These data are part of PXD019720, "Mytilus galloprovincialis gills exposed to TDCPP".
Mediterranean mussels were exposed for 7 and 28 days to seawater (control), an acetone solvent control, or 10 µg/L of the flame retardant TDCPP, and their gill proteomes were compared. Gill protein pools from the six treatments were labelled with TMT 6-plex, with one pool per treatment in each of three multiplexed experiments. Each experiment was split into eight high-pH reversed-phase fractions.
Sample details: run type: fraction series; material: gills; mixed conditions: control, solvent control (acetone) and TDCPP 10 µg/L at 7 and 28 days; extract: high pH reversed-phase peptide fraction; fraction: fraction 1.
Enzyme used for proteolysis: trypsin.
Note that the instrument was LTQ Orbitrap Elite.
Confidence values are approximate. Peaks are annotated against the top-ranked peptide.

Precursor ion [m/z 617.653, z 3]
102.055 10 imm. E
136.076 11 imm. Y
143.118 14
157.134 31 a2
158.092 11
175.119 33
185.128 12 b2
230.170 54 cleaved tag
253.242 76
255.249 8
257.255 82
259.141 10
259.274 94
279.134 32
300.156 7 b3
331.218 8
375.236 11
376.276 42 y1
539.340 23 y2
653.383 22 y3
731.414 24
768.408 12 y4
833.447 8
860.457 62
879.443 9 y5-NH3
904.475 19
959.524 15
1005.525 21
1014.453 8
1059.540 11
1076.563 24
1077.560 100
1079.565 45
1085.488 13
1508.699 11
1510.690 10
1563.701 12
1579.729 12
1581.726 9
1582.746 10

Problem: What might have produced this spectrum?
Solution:
1. LADELRQEQDNYK[TMT6plex] | 99%

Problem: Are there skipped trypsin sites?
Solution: The enzyme failed to cut after R6, giving a count of 1.

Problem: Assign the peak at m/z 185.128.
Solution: Ion: b2. m/z: 185.128. Corresponds to the first 2 residues (LA), charge 1+.